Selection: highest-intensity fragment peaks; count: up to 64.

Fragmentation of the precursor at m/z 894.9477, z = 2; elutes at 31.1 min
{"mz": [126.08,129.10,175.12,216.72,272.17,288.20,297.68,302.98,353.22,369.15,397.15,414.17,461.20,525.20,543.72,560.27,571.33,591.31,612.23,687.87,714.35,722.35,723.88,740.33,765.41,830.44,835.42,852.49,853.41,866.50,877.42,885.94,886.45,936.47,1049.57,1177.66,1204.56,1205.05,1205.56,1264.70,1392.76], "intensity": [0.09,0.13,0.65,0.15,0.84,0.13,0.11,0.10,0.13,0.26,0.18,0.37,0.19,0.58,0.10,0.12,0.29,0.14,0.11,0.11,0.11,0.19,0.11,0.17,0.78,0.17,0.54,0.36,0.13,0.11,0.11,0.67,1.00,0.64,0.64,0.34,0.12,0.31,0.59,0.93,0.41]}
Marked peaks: 175.12 -> y1 | 288.20 -> y2 | 591.31 -> y5 | 722.35 -> y6 | 835.42 -> y7 | 936.47 -> y8 | 1049.57 -> y9 | 1177.66 -> y10 | 1264.70 -> y11 | 1392.76 -> y12 | 765.41 -> y13^2+ | 397.15 -> b4 | 525.20 -> b5 | 612.23 -> b6 | 740.33 -> b7 | 853.41 -> b8 | 687.87 -> y12-H2O^2+ | 369.15 -> a4 | 885.94 -> precursor-H2O^2+ | 461.20 -> int(LMSE) | 886.45 -> precursor-H2O^2+ isotope
Rank 1: SGDHQSKLTLMSESLR [99%]
Modified residues: none
Calculated monoisotopic mass: 1787.8836 Da
Mass error: -1.5 ppm
Explained intensity: 66%
Bonds covered: 11 of 15
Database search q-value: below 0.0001
Protein match: succinate dehydrogenase (sdhA, Q0RE27)
Protein's organism: Frankia alni
Precursor neutral mass: 1787.881 Da
Order not shown by the fragments: S1-D3, S12-S14

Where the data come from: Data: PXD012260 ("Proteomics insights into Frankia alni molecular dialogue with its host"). Sample origin: Frankia alni ACN14a. Sample conditions: strain: ACN14a. The digest was prepared with trypsin. The data come from Q Exactive.